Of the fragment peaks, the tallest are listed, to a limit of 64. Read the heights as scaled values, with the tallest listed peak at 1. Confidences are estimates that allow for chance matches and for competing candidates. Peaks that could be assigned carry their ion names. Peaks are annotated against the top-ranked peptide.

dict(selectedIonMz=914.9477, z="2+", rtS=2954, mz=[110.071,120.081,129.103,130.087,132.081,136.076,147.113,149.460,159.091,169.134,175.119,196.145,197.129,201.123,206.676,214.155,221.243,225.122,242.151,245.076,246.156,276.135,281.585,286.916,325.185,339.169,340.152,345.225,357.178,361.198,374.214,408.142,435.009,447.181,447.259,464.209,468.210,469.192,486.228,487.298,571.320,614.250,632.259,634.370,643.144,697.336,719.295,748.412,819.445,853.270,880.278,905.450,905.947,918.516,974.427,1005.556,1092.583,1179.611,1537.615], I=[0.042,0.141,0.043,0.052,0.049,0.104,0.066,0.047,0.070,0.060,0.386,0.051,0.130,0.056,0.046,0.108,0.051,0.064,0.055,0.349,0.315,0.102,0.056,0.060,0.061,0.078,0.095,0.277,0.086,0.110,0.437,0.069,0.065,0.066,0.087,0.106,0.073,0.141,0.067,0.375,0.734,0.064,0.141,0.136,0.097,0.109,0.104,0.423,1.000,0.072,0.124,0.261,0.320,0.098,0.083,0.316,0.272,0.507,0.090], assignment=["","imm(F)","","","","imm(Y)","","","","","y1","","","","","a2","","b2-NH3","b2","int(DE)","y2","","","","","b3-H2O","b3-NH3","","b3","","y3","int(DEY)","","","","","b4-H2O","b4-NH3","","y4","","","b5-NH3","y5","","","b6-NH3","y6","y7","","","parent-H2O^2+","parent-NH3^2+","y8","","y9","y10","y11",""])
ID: QLDEYSSSVANFLQAR with an M+1 precursor
Chance of being right: 0.90
Mods: none
Molecular formula: C79H122N22O28
Bond coverage: 13 of 15
Protein's organism: Homo sapiens
Measured neutral mass: 1827.881 Da (M+1 peak)
Order taken from the database: Q1-L2, E4-Y5

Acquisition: Sample from Homo sapiens. The protease here was trypsin. Note that fragmentation was by HCD.